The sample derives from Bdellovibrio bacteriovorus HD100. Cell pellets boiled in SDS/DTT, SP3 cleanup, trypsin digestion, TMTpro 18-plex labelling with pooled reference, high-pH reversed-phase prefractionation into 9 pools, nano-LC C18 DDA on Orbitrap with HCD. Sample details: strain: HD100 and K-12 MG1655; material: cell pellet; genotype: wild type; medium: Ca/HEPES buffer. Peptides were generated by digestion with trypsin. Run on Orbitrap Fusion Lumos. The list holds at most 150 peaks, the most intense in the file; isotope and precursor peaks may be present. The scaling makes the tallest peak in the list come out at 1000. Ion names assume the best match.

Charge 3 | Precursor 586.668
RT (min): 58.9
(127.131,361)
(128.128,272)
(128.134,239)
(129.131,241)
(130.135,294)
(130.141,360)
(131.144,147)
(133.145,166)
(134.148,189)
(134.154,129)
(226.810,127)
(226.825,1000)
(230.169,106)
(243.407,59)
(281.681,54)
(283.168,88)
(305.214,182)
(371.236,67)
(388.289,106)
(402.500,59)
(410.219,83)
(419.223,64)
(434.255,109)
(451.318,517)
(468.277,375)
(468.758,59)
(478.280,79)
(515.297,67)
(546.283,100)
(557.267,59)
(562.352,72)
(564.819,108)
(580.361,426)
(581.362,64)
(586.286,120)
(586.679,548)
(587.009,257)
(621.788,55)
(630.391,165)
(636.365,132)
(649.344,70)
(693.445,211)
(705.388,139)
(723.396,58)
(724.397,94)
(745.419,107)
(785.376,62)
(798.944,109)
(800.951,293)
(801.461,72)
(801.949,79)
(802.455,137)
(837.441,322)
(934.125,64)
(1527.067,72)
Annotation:
451.318  y1
580.361  y2
693.445  y3
468.277  b1
636.365  b3
723.396  b4
837.441  b5
562.352  y2-H2O
281.681  y2-H2O 2+
705.388  b4-H2O
305.214  tag ion
127.131  reporter
128.128  reporter
128.134  reporter
129.131  reporter
130.135  reporter
130.141  reporter
131.144  reporter
133.145  reporter
134.148  reporter
134.154  reporter
581.362  y2 isotope
Best candidate: [TMTpro]-YPASNVEIEK[TMTpro]
ID confidence: secure
Modifications: a TMTpro tag on the N-terminus and a TMTpro tag on K10; Chemical formula: C67[13C]14H130N14[15N]4O24; Backbone bonds with an ion: 7 of 9; Source protein: Uncharacterized protein (Bd3018, Q6MIX7); Position in protein: 286-295; Order not shown by the fragments: P2-A3, V6-E7